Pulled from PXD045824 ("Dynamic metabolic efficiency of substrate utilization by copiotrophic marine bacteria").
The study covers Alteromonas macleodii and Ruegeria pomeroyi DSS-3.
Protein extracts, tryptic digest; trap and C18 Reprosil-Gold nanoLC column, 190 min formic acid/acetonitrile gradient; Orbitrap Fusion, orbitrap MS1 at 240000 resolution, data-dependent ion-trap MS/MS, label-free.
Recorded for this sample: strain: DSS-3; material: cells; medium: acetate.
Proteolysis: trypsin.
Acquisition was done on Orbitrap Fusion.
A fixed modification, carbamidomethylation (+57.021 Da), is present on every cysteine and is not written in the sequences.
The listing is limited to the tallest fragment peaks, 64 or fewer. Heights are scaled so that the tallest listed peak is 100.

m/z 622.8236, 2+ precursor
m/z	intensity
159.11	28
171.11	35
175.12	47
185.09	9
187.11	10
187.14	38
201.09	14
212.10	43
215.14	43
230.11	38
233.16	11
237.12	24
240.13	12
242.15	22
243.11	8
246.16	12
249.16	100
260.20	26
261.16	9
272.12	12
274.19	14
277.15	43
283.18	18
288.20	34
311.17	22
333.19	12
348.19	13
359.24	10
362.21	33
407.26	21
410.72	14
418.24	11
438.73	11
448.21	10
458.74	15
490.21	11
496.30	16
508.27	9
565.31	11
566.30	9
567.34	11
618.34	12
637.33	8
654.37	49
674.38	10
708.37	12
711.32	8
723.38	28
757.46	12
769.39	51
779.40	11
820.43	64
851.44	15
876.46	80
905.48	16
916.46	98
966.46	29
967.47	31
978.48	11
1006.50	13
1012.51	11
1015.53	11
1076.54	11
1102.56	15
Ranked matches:
1) AASVFDSAHLAR (99%)
Modified residues: none
Mass error: +1.4 ppm
Explained intensity: 30%
Protein's organism: Ruegeria pomeroyi
Observed mass: 1243.633 Da
Order taken from the database: none
Explained peaks: 175.12 -> y1+, 246.16 -> y2+, 359.24 -> y3+, 496.30 -> y4+, 567.34 -> y5+, 654.37 -> y6+, 769.39 -> y7+, 916.46 -> y8+, 458.74 -> y8++, 1015.53 -> y9+, 508.27 -> y9++, 1102.56 -> y10+, 230.11 -> b3+, 212.10 -> b3-H2O+, 311.17 -> b4-H2O+
Probable second peptide in the scan: YLAVNGDEGEPGTFKDR/3 at m/z 623.30, with 277.15 -> b2+, 348.19 -> b3+, 418.24 -> y3+, 565.31 -> y4+, 723.38 -> y6+, 820.43 -> y7+, 1006.50 -> y9+